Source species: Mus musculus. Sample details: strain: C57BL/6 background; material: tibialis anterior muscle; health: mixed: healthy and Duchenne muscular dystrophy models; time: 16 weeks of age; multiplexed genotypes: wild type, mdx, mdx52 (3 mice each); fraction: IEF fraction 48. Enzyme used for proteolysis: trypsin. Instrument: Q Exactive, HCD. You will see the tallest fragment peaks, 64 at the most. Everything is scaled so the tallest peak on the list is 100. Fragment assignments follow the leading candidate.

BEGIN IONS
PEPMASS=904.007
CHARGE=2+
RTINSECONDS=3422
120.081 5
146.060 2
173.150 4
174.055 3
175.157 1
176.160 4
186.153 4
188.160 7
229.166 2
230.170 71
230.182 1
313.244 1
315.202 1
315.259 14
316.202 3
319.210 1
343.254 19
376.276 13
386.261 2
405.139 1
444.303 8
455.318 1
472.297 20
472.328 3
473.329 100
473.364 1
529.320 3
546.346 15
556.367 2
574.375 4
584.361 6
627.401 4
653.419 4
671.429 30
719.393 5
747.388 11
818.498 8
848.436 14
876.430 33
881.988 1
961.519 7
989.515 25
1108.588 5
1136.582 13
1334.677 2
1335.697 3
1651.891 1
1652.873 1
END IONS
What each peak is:
ion	m/z
immonium F	120.081
whole tag	230.170
a(1)	315.259
b(1)	343.254
y(1)	376.276
EGW[Dioxidation] internal	405.139
a(2)	444.303
y(2)-H2O	455.318
b(2)	472.297
y(2)	473.329
b(3)	529.320
y(3)-H2O	556.367
y(3)	574.375
y(4)-H2O	653.419
y(4)	671.429
a(4)	719.393
b(4)	747.388
y(5)	818.498
a(5)	848.436
b(5)	876.430
a(6)	961.519
b(6)	989.515
a(7)	1108.588
b(7)	1136.582
b(9)	1334.677
First choice: [TMT6plex]-LEGW[Dioxidation]ELFPTPK[TMT6plex]
Conf.: probable, 90%
Modified residues: a TMT 6/10/11-plex tag on the N-terminus, dioxidation on W4 and a TMT 6/10/11-plex tag on K11
Share of listed intensity explained: 85%
Source protein: NADH dehydrogenase [ubiquinone] 1 alpha subcomplex subunit 11 (Ndufa11, Q9D8B4)
Protein positions: 130-140
Protein's organism: Mus musculus
Measured neutral mass: 1805.999 Da
Order taken from the database: none